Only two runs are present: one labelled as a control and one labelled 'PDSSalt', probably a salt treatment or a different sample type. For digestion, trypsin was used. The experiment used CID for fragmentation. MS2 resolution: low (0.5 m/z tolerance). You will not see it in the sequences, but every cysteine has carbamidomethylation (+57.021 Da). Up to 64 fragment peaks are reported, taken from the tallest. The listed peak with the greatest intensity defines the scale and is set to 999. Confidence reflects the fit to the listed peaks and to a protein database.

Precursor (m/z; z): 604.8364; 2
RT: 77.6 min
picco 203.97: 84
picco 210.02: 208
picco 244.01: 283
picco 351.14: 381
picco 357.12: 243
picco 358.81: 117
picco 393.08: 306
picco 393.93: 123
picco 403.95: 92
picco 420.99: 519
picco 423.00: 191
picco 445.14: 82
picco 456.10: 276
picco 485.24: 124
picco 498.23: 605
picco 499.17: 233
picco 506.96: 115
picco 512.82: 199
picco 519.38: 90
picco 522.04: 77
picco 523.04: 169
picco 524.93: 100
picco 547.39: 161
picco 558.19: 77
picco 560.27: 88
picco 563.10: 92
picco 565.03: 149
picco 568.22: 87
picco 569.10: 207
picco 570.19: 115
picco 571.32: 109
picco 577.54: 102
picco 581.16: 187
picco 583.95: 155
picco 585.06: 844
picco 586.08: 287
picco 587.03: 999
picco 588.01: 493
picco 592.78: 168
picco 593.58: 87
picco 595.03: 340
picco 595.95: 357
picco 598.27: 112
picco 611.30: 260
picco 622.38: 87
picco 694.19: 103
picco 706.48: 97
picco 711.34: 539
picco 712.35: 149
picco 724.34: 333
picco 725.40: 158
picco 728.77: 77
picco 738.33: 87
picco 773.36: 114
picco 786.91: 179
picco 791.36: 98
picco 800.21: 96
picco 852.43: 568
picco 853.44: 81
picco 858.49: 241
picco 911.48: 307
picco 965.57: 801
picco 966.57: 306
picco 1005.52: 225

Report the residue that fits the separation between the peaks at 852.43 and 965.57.
The match is leucine or isoleucine (L/I): gap 113.14, residue mass 113.08.

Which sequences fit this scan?
DQLQILFFGK (prob. 0.99)

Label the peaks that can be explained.
965.57,y8
498.23,y4
852.43,y7
711.34,b6
351.14,y3
595.95,precursor-H2O(2+)
724.34,y6
966.57,y8+i
244.01,b2
611.30,y5
357.12,b3
858.49,b7
499.17,y4+i
1005.52,b8
581.16,b5-NH3
547.39,y9(2+)
725.40,y6+i
712.35,b6+i
485.24,b4
598.27,b5
203.97,y2
853.44,y7+i

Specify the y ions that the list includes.
y2, y3, y4, y5, y6, y7, y8 and y9.

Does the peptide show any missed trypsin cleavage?
No.

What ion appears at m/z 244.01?
The peak at m/z 244.01 comes from b2, that is, the first 2 residues (DQ), charge 1+.

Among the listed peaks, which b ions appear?
b2, b3, b4, b5, b6, b7 and b8.